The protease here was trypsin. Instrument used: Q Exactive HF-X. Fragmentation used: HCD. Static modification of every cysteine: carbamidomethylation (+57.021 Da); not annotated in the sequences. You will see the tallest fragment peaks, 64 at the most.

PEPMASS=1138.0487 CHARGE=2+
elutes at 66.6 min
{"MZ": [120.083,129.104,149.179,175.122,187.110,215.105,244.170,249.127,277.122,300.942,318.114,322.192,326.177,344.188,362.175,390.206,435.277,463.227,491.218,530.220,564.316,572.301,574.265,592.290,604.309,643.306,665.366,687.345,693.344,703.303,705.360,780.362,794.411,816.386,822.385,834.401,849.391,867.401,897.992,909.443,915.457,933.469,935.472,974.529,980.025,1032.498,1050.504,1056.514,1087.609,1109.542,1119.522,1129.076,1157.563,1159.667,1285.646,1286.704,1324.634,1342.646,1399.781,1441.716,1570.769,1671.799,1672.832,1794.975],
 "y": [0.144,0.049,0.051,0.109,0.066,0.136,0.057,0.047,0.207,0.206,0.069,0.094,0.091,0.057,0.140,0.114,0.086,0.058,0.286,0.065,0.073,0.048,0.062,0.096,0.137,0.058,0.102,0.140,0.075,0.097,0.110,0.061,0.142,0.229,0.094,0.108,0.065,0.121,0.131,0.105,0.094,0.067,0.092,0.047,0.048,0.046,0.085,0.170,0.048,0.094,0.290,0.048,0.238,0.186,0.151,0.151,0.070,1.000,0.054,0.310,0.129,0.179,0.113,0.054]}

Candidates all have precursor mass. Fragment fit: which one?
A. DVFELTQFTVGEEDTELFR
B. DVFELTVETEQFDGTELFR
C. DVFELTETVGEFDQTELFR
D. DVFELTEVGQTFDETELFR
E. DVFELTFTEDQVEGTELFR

Select D (DVFELTEVGQTFDETELFR).

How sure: 90%
Peak identities:
m/z 120.083: imm F
m/z 175.122: y_1
m/z 187.110: a_2
m/z 215.105: b_2
m/z 249.127: internal TF
m/z 277.122: internal FE
m/z 322.192: y_2
m/z 326.177: internal ELT-H2O
m/z 344.188: internal ELT
m/z 362.175: b_3
m/z 390.206: internal FEL
m/z 435.277: y_3
m/z 463.227: a_4
m/z 491.218: b_4
m/z 564.316: y_4
m/z 604.309: b_5
m/z 643.306: y_10 2+
m/z 665.366: y_5
m/z 687.345: b_6-H2O
m/z 705.360: b_6
m/z 794.411: y_6
m/z 816.386: b_7-H2O
m/z 834.401: b_7
m/z 909.443: y_7
m/z 915.457: b_8-H2O
m/z 933.469: b_8
m/z 1056.514: y_8
m/z 1157.563: y_9
m/z 1324.634: y_11-H2O
m/z 1342.646: y_11
m/z 1441.716: y_12
m/z 1570.769: y_13
m/z 1671.799: y_14